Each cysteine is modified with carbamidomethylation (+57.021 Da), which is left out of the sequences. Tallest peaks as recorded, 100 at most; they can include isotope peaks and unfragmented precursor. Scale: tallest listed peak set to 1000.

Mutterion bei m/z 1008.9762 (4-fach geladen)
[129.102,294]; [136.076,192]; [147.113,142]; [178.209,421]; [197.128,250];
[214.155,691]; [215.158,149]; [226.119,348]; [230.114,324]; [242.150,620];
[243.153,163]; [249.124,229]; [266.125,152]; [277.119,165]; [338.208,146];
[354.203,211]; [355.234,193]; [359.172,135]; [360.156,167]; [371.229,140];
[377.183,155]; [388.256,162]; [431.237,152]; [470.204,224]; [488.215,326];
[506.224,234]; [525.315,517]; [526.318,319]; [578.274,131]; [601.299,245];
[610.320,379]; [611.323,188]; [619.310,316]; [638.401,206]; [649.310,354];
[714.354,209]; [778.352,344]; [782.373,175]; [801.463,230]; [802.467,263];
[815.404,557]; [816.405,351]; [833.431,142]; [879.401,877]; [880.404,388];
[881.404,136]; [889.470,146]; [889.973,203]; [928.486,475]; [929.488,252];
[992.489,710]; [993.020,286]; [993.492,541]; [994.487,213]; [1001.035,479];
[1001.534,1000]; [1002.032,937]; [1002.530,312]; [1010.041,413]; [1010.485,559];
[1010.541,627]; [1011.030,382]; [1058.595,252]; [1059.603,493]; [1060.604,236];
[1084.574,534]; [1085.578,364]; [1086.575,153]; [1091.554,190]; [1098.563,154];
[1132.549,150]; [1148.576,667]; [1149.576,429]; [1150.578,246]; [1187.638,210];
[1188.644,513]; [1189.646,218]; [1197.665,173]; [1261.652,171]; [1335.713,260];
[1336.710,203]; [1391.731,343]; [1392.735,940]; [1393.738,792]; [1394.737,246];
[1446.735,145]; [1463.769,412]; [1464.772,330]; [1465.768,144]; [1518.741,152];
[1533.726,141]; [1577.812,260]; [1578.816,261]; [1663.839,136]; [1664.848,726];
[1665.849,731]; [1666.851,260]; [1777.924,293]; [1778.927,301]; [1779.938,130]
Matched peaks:
Imm-Y	136.076
a2	249.124
b2	277.119
internal FTQ-H2O	359.172
b3-H2O	360.156
internal GVIT	371.229
internal FTQ	377.183
y4	431.237
b4-H2O	488.215
b4	506.224
y5	578.274
b5-H2O	601.299
b5	619.310
y6	649.310
y7-CH4SO	714.354
y7	778.352
b6	782.373
y8-CH4SO	815.404
y8-CH4SO isotope	816.405
y9-CH4SO	928.486
y9-CH4SO isotope	929.488
y9	992.489
y9 isotope	993.492
y9 2nd isotope	994.487
y11-CH4SO	1084.574
y11-CH4SO isotope	1085.578
y11-CH4SO 2nd isotope	1086.575
y10	1091.554
y11	1148.576
y11 isotope	1149.576
y11 2nd isotope	1150.578
y12-CH4SO	1197.665
y12	1261.652
Peptide call: EFTQIYPQPSWVEHDPTEIW(ox)GSQLGVITEAM(ox)ANAR, low / EFTQIYPQPSW(ox)VEHDPTEIWGSQLGVITEAM(ox)ANAR, low
These differ only in where the modification sits.

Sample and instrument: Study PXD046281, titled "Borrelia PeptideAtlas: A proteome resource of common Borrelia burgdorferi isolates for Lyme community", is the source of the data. The biological source of the sample is Borreliella burgdorferi. Sample details: run type: fraction series; strain: B31-5A4; extract: total proteome, high pH reversed-phase fractionation; fraction: fraction 8.